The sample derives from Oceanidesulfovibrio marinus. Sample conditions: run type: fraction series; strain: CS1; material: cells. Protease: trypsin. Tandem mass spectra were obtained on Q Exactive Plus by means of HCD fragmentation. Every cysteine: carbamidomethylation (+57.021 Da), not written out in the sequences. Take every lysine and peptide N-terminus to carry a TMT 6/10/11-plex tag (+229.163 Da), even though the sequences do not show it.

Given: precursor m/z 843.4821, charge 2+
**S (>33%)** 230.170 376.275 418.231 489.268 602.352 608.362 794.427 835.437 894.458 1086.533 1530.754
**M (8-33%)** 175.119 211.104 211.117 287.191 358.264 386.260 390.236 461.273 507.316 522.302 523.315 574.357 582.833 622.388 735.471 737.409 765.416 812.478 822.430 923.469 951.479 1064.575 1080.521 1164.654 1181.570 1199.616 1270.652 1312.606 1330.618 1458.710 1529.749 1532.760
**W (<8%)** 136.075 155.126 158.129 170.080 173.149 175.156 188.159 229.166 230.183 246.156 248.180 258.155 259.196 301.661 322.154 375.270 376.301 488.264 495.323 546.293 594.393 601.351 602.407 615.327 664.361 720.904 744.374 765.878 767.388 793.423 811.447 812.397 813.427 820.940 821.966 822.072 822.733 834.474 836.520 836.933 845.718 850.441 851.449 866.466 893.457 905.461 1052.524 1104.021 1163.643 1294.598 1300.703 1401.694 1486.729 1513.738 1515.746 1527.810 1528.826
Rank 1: GVHVITVNDYLAR
P(correct): 99%
Modifications: only the fixed ones
Elemental formula: C73[13C]4H125N20[15N]O21
Calculated mass: 1684.9463 Da
Bonds covered: 10 of 12
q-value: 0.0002
From protein: Protein translocase subunit SecA (secA, A0A6P1ZP92)
Protein positions: 125-137
Neutral mass: 1684.950 Da
Fragment assignments:
ion	m/z
y1	175.119
y2	246.156
y4	522.302
y7	850.441
y8	951.479
y9	1064.575
y10	1163.643
y11	1300.703
b1	287.191
b2	386.260
b3	523.315
b4	622.388
b5	735.471
b6	836.520
b9	1164.654
b9^2+	582.833
b10^2+	664.361
b11^2+	720.904
a1	259.196
a2	358.264
a3	495.323
a4	594.393
precursor-H2O^2+	834.474
Imm-Y	136.075
whole tag	230.170
y7 isotope	851.449